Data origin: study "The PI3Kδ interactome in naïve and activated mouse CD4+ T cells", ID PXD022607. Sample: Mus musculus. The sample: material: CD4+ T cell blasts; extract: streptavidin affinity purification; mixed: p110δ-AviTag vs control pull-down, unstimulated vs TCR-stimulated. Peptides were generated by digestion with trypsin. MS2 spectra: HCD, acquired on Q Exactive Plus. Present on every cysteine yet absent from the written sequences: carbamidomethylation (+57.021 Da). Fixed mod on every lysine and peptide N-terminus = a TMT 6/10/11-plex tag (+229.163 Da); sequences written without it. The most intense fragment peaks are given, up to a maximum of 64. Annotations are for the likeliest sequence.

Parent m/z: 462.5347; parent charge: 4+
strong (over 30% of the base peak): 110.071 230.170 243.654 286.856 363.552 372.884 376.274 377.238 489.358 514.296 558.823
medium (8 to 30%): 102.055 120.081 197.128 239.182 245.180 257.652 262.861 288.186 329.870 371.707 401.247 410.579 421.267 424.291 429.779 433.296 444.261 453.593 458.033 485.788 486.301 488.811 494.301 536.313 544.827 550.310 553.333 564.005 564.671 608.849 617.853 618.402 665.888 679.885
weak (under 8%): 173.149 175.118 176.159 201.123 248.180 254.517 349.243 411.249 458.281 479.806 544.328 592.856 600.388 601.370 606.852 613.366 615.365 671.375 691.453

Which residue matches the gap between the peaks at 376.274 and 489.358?
Between the peaks lies a gap of 113.084, matching leucine or isoleucine (L/I), for which the residue mass is 113.084.

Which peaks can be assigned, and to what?
376.274 -> y1+; 489.358 -> y2+; 245.180 -> y2++; 618.402 -> y3+; 429.779 -> b3++; 286.856 -> b3+++; 494.301 -> b4++; 329.870 -> b4+++; 558.823 -> b5++; 372.884 -> b5+++; 615.365 -> b6++; 410.579 -> b6+++; 679.885 -> b7++; 453.593 -> b7+++; 600.388 -> y3-H2O+; 601.370 -> y3-NH3+; 421.267 -> b3-NH3++; 485.788 -> b4-NH3++; 550.310 -> b5-NH3++; 606.852 -> b6-NH3++; 671.375 -> b7-NH3++; 458.033 -> precursor-H2O++++; 458.281 -> precursor-NH3++++; 102.055 -> immonium E; 230.170 -> tag ion

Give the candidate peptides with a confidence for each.
RKDEELEIK (0.98)